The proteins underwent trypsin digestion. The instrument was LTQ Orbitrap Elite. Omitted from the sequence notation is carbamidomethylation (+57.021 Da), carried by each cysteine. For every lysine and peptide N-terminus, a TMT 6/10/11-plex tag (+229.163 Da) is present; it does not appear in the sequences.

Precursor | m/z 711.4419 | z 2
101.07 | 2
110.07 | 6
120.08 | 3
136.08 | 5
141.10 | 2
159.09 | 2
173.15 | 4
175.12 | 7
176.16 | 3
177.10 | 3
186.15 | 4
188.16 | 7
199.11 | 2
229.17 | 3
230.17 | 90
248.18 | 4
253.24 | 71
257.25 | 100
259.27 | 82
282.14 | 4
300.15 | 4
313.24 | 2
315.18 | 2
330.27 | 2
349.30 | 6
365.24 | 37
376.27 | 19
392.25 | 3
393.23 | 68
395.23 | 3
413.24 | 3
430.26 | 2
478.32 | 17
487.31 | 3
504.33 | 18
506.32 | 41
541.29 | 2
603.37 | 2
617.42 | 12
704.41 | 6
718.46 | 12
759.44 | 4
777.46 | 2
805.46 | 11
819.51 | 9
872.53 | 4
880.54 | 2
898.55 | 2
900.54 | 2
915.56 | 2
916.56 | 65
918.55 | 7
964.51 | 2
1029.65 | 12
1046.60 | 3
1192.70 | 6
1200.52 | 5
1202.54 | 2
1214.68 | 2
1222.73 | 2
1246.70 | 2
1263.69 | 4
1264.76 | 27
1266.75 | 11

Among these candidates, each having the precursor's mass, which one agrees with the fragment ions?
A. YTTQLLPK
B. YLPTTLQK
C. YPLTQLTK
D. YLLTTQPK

Option B, YLPTTLQK. The b and y ion matches total 4 for A, 14 for B, 8 for C and 6 for D.

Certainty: very strong
Labelled peaks: 376.27 (y1 +K) | 504.33 (y2 +Q) | 617.42 (y3 +L) | 718.46 (y4 +T) | 819.51 (y5 +T) | 916.56 (y6 +P) | 1029.65 (y7 +L) | 393.23 (b1 +Y) | 506.32 (b2 +L) | 603.37 (b3 +P) | 704.41 (b4 +T) | 805.46 (b5 +T) | 918.55 (b6 +L) | 1046.60 (b7 +Q) | 487.31 (y2-NH3) | 898.55 (y6-H2O) | 900.54 (b6-H2O) | 365.24 (a1) | 478.32 (a2) | 777.46 (a5) | 199.11 (internal PT) | 282.14 (internal PTT-H2O) | 300.15 (internal PTT) | 413.24 (internal LPTT) | 541.29 (internal PTTLQ) | 101.07 (Imm-Q) | 136.08 (Imm-Y) | 230.17 (tag ion)